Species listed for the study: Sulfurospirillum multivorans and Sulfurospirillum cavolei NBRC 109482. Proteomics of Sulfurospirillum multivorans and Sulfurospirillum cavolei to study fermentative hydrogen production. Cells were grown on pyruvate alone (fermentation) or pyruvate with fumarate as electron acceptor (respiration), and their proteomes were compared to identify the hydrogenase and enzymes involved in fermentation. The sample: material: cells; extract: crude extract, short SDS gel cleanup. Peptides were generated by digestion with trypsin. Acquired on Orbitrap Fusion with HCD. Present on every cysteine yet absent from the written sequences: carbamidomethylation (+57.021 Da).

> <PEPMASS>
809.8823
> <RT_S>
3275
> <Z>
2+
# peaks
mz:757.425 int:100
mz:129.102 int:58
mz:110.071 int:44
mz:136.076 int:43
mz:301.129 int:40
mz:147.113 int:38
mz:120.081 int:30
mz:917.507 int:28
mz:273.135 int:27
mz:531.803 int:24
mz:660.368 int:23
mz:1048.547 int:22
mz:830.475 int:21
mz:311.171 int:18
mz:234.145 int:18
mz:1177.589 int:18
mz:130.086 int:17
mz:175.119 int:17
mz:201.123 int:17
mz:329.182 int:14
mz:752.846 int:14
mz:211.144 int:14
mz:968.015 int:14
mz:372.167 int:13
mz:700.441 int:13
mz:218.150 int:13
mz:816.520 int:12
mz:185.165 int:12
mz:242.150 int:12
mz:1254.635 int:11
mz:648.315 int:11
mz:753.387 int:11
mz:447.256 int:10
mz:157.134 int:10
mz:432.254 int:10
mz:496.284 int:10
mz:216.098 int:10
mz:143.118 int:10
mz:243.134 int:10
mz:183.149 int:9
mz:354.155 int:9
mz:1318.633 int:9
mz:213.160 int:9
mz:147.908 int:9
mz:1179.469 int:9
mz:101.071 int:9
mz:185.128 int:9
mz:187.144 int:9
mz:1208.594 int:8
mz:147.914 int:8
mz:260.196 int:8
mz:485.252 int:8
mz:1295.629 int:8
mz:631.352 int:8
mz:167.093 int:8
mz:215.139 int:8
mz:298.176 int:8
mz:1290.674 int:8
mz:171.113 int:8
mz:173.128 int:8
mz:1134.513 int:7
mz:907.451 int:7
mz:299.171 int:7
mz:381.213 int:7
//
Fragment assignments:
110.071: Imm-H
129.102: y1-H2O
130.086: y1-NH3
136.076: Imm-Y
147.113: y1
273.135: a2
301.129: b2
354.155: b3-H2O
372.167: b3
485.252: b4
648.315: b5
907.451: y9-CH4SO
1134.513: y10
1254.635: y12-CH4SO
1318.633: y12
Putative IDs:
* HYALYYALSM[+15.9949]EGGK | strong, 90%
Modified residues: oxidation on M10 | Monoisotopic mass: 1617.7497 Da | Error: +0.2 ppm | Share of listed intensity explained: 33% | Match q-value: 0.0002 | Observed mass: 1617.750 Da | Order taken from the database: H1-Y2, Y6-G13